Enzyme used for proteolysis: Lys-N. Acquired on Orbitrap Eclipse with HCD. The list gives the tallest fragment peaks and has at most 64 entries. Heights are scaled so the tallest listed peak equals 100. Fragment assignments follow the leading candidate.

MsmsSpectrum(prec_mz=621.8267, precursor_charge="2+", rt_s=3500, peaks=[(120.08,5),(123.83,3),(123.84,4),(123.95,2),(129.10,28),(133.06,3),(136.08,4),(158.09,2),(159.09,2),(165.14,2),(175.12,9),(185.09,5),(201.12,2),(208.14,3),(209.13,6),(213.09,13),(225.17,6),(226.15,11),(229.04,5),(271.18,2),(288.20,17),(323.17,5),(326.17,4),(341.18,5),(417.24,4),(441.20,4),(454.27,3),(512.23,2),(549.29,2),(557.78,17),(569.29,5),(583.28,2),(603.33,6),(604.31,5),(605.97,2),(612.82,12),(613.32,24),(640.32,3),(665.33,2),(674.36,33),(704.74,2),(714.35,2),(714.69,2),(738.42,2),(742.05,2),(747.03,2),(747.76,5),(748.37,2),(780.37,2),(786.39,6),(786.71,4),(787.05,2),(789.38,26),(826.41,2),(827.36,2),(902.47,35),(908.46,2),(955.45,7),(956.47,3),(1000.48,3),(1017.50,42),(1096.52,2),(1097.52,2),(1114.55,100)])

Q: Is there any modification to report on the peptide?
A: No, there is none to report.

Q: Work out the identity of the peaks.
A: 1114.55 = y9, 1017.50 = y8, 902.47 = y7, 674.36 = y5, 789.38 = y6, 613.32 = precursor-NH3++, 288.20 = y2, 557.78 = y9++, 213.09 = int(PD), 612.82 = precursor-H2O++, 226.15 = b2, 175.12 = y1, 955.45 = b8, 209.13 = b2-NH3, 603.33 = y4, 185.09 = int(PD-CO), 341.18 = b3, 323.17 = b3-H2O, 569.29 = b5, 441.20 = int(PDID), 326.17 = int(PDI), 417.24 = y3, 1000.48 = y8-NH3, 208.14 = b2-H2O, 454.27 = b4, 640.32 = b6, 271.18 = y2-NH3, 159.09 = immonium W, 512.23 = int(PDIDA), 158.09 = y1-NH3, 826.41 = b7, 1097.52 = y9-NH3

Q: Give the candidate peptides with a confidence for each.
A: KPDIDAWELR
Match probability: 99%

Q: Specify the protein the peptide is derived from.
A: Cytochrome c oxidase subunit 5A, mitochondrial (COX5A, P20674), residues 62 to 71.

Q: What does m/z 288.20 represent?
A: At m/z 288.20 the ion is y2, which denotes the last 2 residues (LR), charge 1+.